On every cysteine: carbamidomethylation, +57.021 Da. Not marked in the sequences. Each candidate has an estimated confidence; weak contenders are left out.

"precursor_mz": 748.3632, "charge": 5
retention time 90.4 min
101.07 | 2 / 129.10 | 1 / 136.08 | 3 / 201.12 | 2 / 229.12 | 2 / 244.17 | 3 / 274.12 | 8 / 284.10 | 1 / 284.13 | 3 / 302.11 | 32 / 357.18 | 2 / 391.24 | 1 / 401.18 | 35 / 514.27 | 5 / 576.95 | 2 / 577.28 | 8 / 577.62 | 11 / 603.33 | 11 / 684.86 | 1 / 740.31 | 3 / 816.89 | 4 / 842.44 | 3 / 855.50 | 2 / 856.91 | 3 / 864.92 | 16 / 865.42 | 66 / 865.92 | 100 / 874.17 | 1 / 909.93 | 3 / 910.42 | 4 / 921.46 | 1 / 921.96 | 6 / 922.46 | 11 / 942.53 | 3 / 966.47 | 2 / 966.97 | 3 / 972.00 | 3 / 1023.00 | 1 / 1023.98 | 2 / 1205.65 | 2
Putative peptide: IDQLECDHQLIQEALIFDNKHTNYNMEHIR
ID confidence: tentative, 60%
Other candidates: none of these (tentative, 40%)
Neutral mass: 3736.780 Da
Marked peaks: 910.42 [y14 2+ isotope], 136.08 [imm(Y)], 966.97 [y15 2+ isotope], 909.93 [y14 2+], 229.12 [b2], 201.12 [a2], 101.07 [imm(Q)], 966.47 [y15 2+], 357.18 [b3], 1023.00 [y16 2+]

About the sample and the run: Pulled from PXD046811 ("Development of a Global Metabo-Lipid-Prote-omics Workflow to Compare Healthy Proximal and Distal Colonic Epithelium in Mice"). Sample origin: Mus musculus. Sample conditions: genotype: wild type; health: healthy. Digestion was done with trypsin. The peptide ions were fragmented by HCD; the mass spectrometer was Q Exactive HF-X.